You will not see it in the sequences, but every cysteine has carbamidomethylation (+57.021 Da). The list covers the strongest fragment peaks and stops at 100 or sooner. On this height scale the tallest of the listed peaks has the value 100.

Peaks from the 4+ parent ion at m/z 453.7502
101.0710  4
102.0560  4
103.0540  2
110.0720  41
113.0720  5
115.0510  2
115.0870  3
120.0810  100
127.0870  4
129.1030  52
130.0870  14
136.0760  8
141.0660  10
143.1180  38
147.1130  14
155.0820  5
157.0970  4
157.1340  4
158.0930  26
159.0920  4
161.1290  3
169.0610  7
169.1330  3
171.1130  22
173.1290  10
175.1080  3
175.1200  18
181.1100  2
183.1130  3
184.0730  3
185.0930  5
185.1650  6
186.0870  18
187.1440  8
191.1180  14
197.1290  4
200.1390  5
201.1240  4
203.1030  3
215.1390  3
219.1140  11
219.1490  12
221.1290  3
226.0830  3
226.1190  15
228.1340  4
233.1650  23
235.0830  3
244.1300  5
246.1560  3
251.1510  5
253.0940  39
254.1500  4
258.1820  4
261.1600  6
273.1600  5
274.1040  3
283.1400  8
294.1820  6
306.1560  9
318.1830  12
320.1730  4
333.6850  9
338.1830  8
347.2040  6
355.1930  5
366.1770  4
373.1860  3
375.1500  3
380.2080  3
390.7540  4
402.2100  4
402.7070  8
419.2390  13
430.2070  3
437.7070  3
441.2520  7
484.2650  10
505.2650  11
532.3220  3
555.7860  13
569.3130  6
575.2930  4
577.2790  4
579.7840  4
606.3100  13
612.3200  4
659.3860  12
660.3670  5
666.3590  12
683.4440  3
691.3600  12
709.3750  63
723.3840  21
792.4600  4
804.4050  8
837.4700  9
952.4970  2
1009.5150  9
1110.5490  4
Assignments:
- 175.1200: y1 +R
- 246.1560: y2 +A
- 347.2040: y3 +T
- 484.2650: y4 +H
- 612.3200: y5 +Q
- 709.3750: y6 +P
- 355.1930: y6 2+
- 837.4700: y7 +K
- 419.2390: y7 2+
- 952.4970: y8 +D
- 1009.5150: y9 +G
- 505.2650: y9 2+
- 555.7860: y10 2+ +T
- 606.3100: y11 2+ +T
- 691.3600: y13 2+ +GL
- 171.1130: b2 +VA
- 318.1830: b3 +F
- 158.0930: y1-NH3
- 143.1180: a2
- 175.1080: int. TT-CO
- 185.0930: int. TT-H2O
- 187.1440: int. LT-CO
- 191.1180: int. AF-CO
- 197.1290: int. LT-H2O
- 203.1030: int. TT
- 215.1390: int. LT
- 219.1140: int. AF
- 226.1190: int. PQ
- 233.1650: int. FL-CO
- 244.1300: int. DK
- 261.1600: int. FL
- 274.1040: int. TGD
- 375.1500: int. TTGD
- 101.0710: immonium Q
- 110.0720: immonium H
- 120.0810: immonium F
Call: VAFLGLTTGDKPQHTAR
Estimated probability: 99%
PTMs: none; Elemental formula: C80H130N24O24; Intensity explained: 54%; Species: Neurospora crassa; Observed mass: 1810.972 Da; Residues whose order the peaks leave open: V1-A2, G5-L6

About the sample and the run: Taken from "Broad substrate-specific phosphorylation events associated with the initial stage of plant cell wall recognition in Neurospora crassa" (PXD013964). Organism of origin: Neurospora crassa. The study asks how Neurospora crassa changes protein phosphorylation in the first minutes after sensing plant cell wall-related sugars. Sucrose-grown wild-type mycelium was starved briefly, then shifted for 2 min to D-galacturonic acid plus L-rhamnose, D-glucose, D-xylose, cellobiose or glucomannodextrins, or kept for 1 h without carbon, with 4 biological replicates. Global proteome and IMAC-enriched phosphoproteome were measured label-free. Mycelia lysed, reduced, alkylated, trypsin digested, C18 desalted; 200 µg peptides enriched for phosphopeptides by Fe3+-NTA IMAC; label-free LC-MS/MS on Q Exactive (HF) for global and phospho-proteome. Experimental condition: strain: FGSC 2489; genotype: wild type; medium: Vogel's salts, pre-grown on 2% sucrose; treatment: D-galacturonic acid + L-rhamnose; dose: 1 mM each; time: 2 minute. Proteolysis: trypsin.